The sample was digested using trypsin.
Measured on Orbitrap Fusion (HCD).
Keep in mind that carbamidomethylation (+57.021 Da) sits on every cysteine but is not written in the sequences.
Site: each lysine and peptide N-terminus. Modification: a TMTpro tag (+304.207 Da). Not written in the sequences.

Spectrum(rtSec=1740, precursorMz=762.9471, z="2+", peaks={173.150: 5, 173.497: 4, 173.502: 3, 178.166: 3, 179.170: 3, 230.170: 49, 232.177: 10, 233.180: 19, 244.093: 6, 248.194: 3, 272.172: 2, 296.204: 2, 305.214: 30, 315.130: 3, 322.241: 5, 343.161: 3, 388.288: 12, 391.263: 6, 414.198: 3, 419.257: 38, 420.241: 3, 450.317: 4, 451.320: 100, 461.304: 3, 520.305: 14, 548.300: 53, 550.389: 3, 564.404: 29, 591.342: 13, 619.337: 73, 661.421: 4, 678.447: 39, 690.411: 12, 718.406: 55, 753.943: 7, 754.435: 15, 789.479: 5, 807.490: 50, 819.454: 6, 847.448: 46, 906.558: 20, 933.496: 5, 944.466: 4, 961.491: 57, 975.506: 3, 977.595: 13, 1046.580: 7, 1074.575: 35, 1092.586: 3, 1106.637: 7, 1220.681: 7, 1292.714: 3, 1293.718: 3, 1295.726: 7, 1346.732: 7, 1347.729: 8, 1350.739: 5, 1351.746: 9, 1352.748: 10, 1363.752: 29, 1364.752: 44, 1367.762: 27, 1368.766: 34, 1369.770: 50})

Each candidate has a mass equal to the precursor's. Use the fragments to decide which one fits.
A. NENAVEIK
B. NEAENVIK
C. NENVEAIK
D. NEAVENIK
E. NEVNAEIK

Best fit: D

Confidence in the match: high
Peaks accounted for: y1 at 451.320, b3 at 619.337, b6 at 961.491, b4 at 718.406, b2 at 548.300, y4 at 807.490, b5 at 847.448, y3 at 678.447, b1 at 419.257, b7 at 1074.575, tag ion at 305.214, y2 at 564.404, y5 at 906.558, precursor-NH3++ at 754.435, a2 at 520.305, a3 at 591.342, y6 at 977.595, a4 at 690.411, y7 at 1106.637, precursor-H2O++ at 753.943, a7 at 1046.580, a5 at 819.454, internal EN at 244.093, a1 at 391.263, a6 at 933.496, y4-H2O at 789.479, y3-NH3 at 661.421, b6-NH3 at 944.466, internal VEN at 343.161, internal AVEN at 414.198